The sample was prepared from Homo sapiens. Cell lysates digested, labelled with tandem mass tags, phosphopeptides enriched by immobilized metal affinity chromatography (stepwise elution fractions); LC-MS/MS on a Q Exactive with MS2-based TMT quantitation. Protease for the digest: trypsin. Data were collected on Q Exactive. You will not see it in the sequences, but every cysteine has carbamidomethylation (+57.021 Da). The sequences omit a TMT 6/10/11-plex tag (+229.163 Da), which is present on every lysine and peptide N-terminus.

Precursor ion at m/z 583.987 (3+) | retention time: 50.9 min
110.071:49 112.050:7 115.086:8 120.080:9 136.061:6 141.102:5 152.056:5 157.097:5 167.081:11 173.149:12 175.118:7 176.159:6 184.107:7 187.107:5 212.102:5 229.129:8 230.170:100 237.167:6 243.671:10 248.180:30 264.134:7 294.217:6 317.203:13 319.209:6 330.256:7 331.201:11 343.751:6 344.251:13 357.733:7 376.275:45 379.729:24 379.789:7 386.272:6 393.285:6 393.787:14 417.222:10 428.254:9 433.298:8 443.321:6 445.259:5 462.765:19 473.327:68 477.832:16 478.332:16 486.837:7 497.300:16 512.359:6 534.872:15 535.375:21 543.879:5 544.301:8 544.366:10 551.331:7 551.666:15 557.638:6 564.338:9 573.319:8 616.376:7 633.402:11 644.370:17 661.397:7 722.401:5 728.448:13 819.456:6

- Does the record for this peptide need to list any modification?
  Yes. Mods: phosphorylation on S6.

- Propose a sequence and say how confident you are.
  RQFPPS(ph)PSAPK, probability 0.99

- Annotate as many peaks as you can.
  120.080 immonium F | 230.170 cleaved tag | 237.167 y2^2 | 331.201 b3^2 | 376.275 y1 | 379.729 b4^2 | 386.272 b1 | 428.254 b5^2 | 462.765 b6-98^2 | 473.327 y2 | 497.300 b2-17 | 544.366 y3 | 551.331 precursor-98^3 | 633.402 a3 | 644.370 b3-17 | 661.397 b3 | 728.448 y5

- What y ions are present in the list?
  y1, y2, y3 and y5.